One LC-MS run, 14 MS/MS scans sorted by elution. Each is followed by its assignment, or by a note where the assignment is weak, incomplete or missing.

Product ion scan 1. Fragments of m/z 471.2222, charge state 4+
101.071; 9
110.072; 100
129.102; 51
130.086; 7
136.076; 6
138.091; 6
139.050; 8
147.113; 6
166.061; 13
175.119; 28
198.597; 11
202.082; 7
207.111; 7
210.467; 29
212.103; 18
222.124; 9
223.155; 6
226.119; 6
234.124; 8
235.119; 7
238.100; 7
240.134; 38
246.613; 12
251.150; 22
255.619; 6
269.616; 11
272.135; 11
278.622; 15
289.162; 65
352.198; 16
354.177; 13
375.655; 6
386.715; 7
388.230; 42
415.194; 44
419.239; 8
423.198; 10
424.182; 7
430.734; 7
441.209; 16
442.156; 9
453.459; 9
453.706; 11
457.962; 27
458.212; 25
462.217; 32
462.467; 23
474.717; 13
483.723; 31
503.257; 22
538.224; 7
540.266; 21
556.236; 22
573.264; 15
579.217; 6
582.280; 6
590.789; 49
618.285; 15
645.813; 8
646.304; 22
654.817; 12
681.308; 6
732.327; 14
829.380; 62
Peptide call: EKNSDQTIHPNDDVNR
Assignment confidence: confident
PTMs: none
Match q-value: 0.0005
Protein: Fumarate hydratase class II (fumC, P07343)
Matched peaks:
101.071: Q immonium
110.072: H immonium
175.119: y1+
202.082: NS internal
212.103: PN internal
223.155: IH-CO internal
235.119: HP internal
240.134: b2-H2O+
251.150: IH internal
272.135: y2-NH3+
278.622: b5-H2O++
289.162: y2+
352.198: TIH internal
354.177: b3-H2O+
388.230: y3+
415.194: y7++
441.209: b4-H2O+
442.156: PNDD internal
474.717: y8-H2O++
483.723: y8++
503.257: y4+
540.266: y9++
556.236: b5-H2O+
582.280: y10-NH3++
590.789: y10++
618.285: y5+
645.813: y11-H2O++
646.304: y11-NH3++
654.817: y11++
681.308: b12-H2O++
732.327: y6+
829.380: y7+

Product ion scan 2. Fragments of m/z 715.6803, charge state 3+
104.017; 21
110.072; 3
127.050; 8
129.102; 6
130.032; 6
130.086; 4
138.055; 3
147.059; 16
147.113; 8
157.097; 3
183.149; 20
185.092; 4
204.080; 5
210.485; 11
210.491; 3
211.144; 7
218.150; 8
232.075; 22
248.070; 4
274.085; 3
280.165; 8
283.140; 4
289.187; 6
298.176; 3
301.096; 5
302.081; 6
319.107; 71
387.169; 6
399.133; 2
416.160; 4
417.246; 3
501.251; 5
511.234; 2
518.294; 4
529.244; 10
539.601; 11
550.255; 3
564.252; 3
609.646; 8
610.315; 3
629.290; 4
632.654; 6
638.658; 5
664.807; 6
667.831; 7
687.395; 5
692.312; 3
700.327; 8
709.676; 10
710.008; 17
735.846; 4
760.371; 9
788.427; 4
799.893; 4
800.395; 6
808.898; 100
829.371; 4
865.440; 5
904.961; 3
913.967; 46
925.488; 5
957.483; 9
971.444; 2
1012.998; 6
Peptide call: C[+71.0371]GSPLPGQSGHQHAAQTGAAAK
Assignment confidence: probable
Protein: Uncharacterized protein YvbI (yvbI, O32246)
Matched peaks:
110.072: H immonium
129.102: y1-H2O+
130.086: y1-NH3+
147.059: a1+
147.113: y1+
157.097: SP-CO internal
183.149: PL-CO internal
185.092: SP internal
204.080: a2+
211.144: PL internal
218.150: y2+
232.075: b2+
280.165: SPL-H2O internal
283.140: PGQ internal
289.187: y3+
298.176: SPL internal
301.096: b3-H2O+
319.107: b3+
416.160: b4+
417.246: y5+
501.251: a5+
511.234: b5-H2O+
518.294: y6+
529.244: b5+
564.252: PGQSGH internal
609.646: y19+++
638.658: y20+++
667.831: y14++
709.676: prec-H2O+++
710.008: prec-NH3+++
760.371: y16++
788.427: y9+
799.893: y17-H2O++
800.395: y17-H2O++ iso1
808.898: y17++
865.440: y18++
904.961: y19-H2O++
913.967: y19++
925.488: y10+
957.483: y20++

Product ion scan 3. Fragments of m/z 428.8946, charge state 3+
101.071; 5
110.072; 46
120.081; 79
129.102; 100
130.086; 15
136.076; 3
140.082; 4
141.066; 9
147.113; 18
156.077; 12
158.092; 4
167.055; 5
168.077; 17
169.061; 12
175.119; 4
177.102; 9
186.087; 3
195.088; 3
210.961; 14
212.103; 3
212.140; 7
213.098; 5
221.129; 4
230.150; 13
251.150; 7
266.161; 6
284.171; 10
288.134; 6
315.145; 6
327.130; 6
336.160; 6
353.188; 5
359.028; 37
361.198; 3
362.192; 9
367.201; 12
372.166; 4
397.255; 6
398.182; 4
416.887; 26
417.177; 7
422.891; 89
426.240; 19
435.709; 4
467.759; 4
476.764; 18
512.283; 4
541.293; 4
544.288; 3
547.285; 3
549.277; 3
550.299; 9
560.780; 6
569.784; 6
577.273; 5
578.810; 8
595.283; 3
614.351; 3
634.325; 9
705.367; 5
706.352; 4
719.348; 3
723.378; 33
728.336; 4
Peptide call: QGFTKPNDLHK
Assignment confidence: confident
PTMs: none
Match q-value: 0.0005
Protein: Mini-ribonuclease 3 (mrnC, O31418)
Matched peaks:
101.071: a1+
110.072: H immonium
120.081: F immonium
129.102: y1-H2O+
130.086: y1-NH3+
147.113: y1+
158.092: a2+
168.077: b2-H2O+
169.061: b2-NH3+
186.087: b2+
212.103: PN internal
212.140: TK-H2O internal
230.150: TK internal
251.150: LH internal
266.161: y2-H2O+
284.171: y2+
315.145: b3-H2O+
327.130: PND internal
353.188: y6-H2O++
362.192: y6++
367.201: y9+++
397.255: y3+
417.177: b4-NH3+
422.891: prec-H2O+++
426.240: y7++
435.709: b8-H2O++
467.759: y8-H2O++
476.764: y8++
512.283: y4+
541.293: y9-H2O++
544.288: b5-H2O+
550.299: y9++
560.780: b10-H2O++
569.784: b10++
577.273: PNDLH internal
578.810: y10++
705.367: y6-H2O+
706.352: y6-NH3+
723.378: y6+

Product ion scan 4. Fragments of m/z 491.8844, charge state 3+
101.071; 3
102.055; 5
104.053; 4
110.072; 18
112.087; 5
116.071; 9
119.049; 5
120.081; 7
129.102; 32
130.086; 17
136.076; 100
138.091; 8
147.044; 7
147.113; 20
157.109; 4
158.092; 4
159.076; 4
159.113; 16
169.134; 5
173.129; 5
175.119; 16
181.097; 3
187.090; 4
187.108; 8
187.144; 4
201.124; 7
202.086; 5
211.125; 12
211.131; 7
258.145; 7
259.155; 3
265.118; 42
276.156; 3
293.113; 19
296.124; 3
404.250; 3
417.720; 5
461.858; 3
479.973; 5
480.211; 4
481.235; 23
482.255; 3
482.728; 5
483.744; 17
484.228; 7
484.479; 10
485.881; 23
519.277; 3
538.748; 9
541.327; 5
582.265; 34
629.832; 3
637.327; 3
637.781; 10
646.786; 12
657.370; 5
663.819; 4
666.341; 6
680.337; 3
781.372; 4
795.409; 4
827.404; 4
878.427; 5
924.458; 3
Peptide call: YESDTPDFDKEK
Assignment confidence: confident
PTMs: none
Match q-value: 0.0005
Protein: Swarming motility protein SwrC (swrC, O31501)
Matched peaks:
102.055: E immonium
120.081: F immonium
129.102: y1-H2O+
130.086: y1-NH3+
136.076: Y immonium
147.113: y1+
258.145: y2-H2O+
265.118: a2+
276.156: y2+
293.113: b2+
404.250: y3+
481.235: y8-H2O++
485.881: prec-H2O+++
519.277: y4+
538.748: y9-H2O++
582.265: y10-H2O++
646.786: y11-H2O++
666.341: y5+
781.372: y6+
878.427: y7+

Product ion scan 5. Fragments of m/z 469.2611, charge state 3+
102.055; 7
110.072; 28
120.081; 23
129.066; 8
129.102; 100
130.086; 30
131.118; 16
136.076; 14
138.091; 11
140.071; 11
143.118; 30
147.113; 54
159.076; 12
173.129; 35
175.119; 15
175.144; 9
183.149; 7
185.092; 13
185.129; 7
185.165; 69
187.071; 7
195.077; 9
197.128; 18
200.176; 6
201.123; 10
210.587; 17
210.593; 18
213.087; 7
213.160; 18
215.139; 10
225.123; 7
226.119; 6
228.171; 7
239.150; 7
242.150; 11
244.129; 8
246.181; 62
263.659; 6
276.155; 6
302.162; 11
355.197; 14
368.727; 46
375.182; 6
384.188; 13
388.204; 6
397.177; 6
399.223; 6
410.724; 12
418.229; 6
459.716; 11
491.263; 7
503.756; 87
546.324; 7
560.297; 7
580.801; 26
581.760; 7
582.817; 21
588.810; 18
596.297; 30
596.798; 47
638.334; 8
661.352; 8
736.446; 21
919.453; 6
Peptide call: IQKDFIDKGDVK
Assignment confidence: confident
PTMs: none
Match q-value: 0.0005
Protein: Disulfide bond formation protein D (bdbD, O32218)
Matched peaks:
120.081: F immonium
129.102: y1-H2O+
130.086: y1-NH3+
147.113: y1+
225.123: b2-NH3+
228.171: y2-H2O+
242.150: b2+
246.181: y2+
418.229: y4+
546.324: y5+
580.801: b10++
582.817: y10++
638.334: y11-NH3++
661.352: y6+

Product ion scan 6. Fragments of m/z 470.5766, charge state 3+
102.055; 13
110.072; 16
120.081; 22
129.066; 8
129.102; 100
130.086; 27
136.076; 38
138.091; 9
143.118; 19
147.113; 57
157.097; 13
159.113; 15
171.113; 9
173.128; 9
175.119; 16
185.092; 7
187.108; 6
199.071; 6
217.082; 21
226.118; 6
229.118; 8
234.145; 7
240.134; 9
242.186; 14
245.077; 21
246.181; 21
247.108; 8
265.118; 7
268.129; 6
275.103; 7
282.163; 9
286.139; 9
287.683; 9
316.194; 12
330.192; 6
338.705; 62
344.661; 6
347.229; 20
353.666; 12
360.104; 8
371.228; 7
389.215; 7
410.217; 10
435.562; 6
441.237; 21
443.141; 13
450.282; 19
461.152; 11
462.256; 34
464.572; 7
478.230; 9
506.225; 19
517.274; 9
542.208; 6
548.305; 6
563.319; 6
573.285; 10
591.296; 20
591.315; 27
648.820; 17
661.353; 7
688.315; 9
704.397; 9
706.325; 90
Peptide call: LKEYGLDEDTVK
Assignment confidence: confident
PTMs: none
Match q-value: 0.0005
Protein: Swarming motility protein SwrC (swrC, O31501)
Matched peaks:
102.055: E immonium
129.102: y1-H2O+
130.086: y1-NH3+
136.076: Y immonium
143.118: GL-CO internal
147.113: y1+
171.113: GL internal
199.071: DT-H2O internal
217.082: DT internal
229.118: LD internal
242.186: b2+
245.077: DE internal
246.181: y2+
286.139: GLD internal
344.661: y6-H2O++
347.229: y3+
353.666: y6++
360.104: DED internal
371.228: b3+
410.217: b7++
461.152: DEDT internal
462.256: y4+
464.572: prec-H2O+++
478.230: KEYG internal
563.319: a5+
573.285: y5-H2O+
591.296: y5+
591.315: b5+
648.820: y11++
688.315: y6-H2O+
704.397: b6+
706.325: y6+

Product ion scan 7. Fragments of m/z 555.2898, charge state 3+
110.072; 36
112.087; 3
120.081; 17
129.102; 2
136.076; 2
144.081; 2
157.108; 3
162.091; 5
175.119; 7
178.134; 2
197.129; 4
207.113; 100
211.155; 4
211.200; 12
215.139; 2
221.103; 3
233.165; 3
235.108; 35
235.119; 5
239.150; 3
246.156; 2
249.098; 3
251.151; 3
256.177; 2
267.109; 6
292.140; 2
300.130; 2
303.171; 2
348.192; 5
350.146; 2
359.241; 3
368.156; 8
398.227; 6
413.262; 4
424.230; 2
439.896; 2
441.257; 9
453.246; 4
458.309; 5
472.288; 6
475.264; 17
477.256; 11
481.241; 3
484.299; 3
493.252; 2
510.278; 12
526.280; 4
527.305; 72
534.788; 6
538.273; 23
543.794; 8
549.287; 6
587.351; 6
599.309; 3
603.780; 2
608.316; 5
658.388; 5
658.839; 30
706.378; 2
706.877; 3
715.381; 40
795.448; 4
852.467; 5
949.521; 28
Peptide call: SFLTEHPGHAEVLAR
Assignment confidence: confident
PTMs: none
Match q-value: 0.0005
Protein: Putative lipid kinase YtlR (ytlR, O34799)
Matched peaks:
110.072: H immonium
112.087: R-NH3 immonium
120.081: F immonium
157.108: y1-H2O+
175.119: y1+
197.129: LT-H2O internal
207.113: a2+
215.139: LT internal
235.108: b2+
235.119: HP internal
246.156: y2+
249.098: EH-H2O internal
267.109: EH internal
292.140: HPG internal
348.192: b3+
350.146: TEH-H2O internal
359.241: y3+
368.156: TEH internal
398.227: y7++
458.309: y4+
475.264: y9++
477.256: y13+++
481.241: LTEH internal
526.280: y14+++
534.788: y10-H2O++
543.794: y10++
549.287: prec-H2O+++
587.351: y5+
599.309: y11-H2O++
603.780: b11++
608.316: y11++
658.388: y6+
658.839: y12++
706.378: y13-H2O++
706.877: y13-H2O++ iso1
715.381: y13++
795.448: y7+
852.467: y8+
949.521: y9+

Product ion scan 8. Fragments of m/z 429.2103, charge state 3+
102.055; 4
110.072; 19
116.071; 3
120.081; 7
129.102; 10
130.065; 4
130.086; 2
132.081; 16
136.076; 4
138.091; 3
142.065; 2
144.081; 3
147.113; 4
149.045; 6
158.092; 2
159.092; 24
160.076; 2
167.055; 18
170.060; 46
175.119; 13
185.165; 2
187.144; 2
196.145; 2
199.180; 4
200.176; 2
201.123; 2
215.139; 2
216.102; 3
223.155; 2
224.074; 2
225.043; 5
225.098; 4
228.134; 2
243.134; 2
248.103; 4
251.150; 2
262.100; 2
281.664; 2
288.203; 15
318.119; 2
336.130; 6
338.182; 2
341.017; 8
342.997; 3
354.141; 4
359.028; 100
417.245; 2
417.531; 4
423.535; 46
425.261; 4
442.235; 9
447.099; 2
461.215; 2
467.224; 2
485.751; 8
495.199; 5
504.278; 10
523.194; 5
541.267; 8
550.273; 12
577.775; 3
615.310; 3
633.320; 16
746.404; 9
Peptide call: WESHIESELR
Assignment confidence: confident
PTMs: none
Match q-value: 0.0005
Protein: Protein EcsB (ecsB, P55340)
Matched peaks:
102.055: E immonium
110.072: H immonium
158.092: y1-NH3+
159.092: W immonium
175.119: y1+
288.203: y2+
336.130: ESH-H2O internal
338.182: SHI internal
354.141: ESH internal
417.245: y3+
423.535: prec-NH3+++
442.235: y7++
467.224: ESHI internal
485.751: y8++
504.278: y4+
541.267: y9-H2O++
550.273: y9++
615.310: y5-H2O+
633.320: y5+
746.404: y6+

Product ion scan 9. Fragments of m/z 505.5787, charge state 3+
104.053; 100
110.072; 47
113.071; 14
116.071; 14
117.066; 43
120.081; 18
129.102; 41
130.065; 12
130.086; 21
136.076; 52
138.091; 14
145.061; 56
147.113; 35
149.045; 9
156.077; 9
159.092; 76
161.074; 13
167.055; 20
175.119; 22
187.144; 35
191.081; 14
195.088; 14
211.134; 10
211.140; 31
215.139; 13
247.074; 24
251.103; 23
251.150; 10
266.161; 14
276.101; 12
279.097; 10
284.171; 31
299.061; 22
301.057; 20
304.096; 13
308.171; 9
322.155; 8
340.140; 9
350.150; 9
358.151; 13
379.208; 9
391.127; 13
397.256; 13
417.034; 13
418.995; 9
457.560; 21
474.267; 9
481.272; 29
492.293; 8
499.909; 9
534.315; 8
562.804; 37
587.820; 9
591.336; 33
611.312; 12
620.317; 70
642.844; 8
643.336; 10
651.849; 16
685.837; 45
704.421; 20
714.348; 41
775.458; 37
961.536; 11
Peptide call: SGMDYWALGHIHK
Assignment confidence: confident
PTMs: none
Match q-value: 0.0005
Protein: Uncharacterized metallophosphoesterase YhaO (yhaO, O07522)
Matched peaks:
104.053: M immonium
110.072: H immonium
117.066: a2+
129.102: y1-H2O+
130.086: y1-NH3+
136.076: Y immonium
145.061: b2+
147.113: y1+
159.092: W immonium
195.088: GH internal
247.074: MD internal
251.103: DY-CO internal
251.150: HI internal
266.161: y2-H2O+
276.101: b3+
279.097: DY internal
284.171: y2+
304.096: GMD internal
308.171: LGH internal
322.155: YW-CO internal
350.150: YW internal
379.208: ALGH internal
391.127: b4+
397.256: y3+
457.560: y11+++
481.272: y8++
534.315: y4+
562.804: y9++
591.336: y5+
611.312: y10-H2O++
620.317: y10++
685.837: y11++
704.421: y6+
714.348: y12++
775.458: y7+
961.536: y8+

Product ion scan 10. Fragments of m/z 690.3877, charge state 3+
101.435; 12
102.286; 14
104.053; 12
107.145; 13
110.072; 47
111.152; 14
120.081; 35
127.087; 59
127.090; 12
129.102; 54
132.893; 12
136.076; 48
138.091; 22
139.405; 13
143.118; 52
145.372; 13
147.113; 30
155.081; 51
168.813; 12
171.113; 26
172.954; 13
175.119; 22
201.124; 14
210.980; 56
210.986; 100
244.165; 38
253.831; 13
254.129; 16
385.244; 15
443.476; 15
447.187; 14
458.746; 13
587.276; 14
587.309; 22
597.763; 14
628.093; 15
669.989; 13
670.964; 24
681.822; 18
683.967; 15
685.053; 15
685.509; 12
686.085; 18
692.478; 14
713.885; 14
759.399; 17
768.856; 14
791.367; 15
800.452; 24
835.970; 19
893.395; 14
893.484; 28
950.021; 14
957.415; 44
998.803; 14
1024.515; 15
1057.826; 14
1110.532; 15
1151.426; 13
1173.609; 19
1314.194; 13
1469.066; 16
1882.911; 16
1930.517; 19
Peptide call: GIIDASLLIPHRPNQAEPK
Assignment confidence: probable
PTMs: none
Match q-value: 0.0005
Protein: Putative dipeptidase YtjP (ytjP, O34944)
Matched peaks:
110.072: H immonium
129.102: y1-H2O+
143.118: a2+
147.113: y1+
171.113: b2+
244.165: y2+
385.244: ASLL internal
587.309: y10++
800.452: y14++
835.970: y15++
893.484: y16++
950.021: y17++
1173.609: y10+

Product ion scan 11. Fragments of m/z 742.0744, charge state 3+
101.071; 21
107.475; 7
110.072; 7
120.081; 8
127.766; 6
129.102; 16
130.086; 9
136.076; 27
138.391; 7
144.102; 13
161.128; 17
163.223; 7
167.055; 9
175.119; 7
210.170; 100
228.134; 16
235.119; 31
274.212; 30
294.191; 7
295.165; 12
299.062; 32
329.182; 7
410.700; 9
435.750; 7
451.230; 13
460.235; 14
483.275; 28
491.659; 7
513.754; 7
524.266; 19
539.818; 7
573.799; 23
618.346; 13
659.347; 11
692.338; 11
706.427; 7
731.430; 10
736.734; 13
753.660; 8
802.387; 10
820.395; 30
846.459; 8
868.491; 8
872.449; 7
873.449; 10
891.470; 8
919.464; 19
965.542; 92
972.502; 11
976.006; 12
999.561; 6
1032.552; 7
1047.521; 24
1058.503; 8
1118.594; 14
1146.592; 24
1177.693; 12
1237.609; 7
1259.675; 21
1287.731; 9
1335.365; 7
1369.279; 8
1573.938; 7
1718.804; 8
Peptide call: LIAIHRC[+71.0371]SIGTINAAM[+15.9949]VTPR
Assignment confidence: possible
Matched peaks:
110.072: H immonium
175.119: y1+
228.134: y4-NH3++
329.182: TIN internal
483.275: b8++
539.818: b9++
573.799: y11++
965.542: b8+
1118.594: b10-NH3+
1146.592: y11+
1259.675: y12+

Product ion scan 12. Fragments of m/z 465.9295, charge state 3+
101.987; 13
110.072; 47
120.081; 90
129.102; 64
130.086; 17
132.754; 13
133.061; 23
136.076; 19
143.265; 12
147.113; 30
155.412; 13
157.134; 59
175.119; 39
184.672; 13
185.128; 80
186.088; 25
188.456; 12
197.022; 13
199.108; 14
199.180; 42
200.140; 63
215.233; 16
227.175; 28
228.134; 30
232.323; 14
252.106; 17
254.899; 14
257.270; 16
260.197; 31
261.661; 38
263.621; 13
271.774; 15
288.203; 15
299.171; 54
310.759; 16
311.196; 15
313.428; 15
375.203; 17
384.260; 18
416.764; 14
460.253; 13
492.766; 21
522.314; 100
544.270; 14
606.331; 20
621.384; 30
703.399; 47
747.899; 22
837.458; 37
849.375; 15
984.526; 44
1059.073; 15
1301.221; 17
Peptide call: IANLFTDVPHLR
Assignment confidence: confident
PTMs: none
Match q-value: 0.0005
Protein: Protein EcsB (ecsB, P55340)
Matched peaks:
110.072: H immonium
120.081: F immonium
157.134: a2+
175.119: y1+
185.128: b2+
186.088: AN internal
200.140: NL-CO internal
228.134: NL internal
261.661: y4++
288.203: y2+
299.171: b3+
311.196: y5++
375.203: NLF internal
460.253: prec-NH3+++
492.766: y8++
522.314: y4+
606.331: y10++
621.384: y5+
837.458: y7+
984.526: y8+

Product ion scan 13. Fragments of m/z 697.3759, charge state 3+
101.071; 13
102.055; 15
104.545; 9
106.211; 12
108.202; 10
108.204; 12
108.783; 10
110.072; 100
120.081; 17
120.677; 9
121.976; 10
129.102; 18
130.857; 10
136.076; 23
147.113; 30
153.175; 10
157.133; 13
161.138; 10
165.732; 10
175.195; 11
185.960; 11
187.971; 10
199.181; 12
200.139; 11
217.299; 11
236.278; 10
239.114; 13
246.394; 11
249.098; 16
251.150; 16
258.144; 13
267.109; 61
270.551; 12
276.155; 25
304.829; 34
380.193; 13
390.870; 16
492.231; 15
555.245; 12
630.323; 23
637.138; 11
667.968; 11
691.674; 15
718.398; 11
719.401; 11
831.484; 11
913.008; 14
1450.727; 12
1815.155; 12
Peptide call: HELTASLQELHILISEEK
Assignment confidence: probable
PTMs: none
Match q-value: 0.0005
Protein: Uncharacterized HTH-type transcriptional regulator YbfI (ybfI, O31449)
Matched peaks:
101.071: Q immonium
102.055: E immonium
110.072: H immonium
129.102: y1-H2O+
147.113: y1+
239.114: a2+
249.098: b2-H2O+
251.150: LH internal
258.144: y2-H2O+
267.109: b2+
276.155: y2+
380.193: b3+
492.231: y4+
630.323: b11++
718.398: y6+
831.484: y7+

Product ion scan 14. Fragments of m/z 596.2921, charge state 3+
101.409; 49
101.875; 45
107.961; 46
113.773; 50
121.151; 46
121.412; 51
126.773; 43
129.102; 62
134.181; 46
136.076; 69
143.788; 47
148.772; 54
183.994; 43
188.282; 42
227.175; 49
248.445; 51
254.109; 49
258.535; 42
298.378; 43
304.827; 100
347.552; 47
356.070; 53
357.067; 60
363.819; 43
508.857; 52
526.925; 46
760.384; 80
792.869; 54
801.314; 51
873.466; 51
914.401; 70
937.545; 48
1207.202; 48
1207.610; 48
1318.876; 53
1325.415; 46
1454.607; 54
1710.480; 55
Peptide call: M(ox)M(ox)TEYLLLEAIDQGK
Assignment confidence: possible
Matched peaks:
129.102: y1-H2O+
136.076: Y immonium
760.384: y7+
801.314: b6+
873.466: y8+
914.401: b7+

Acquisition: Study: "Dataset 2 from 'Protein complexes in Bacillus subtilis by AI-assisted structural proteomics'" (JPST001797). The biological source of the sample is Bacillus subtilis subsp. subtilis str. 168. Proteins were proteolysed with trypsin. Run on Q Exactive HF.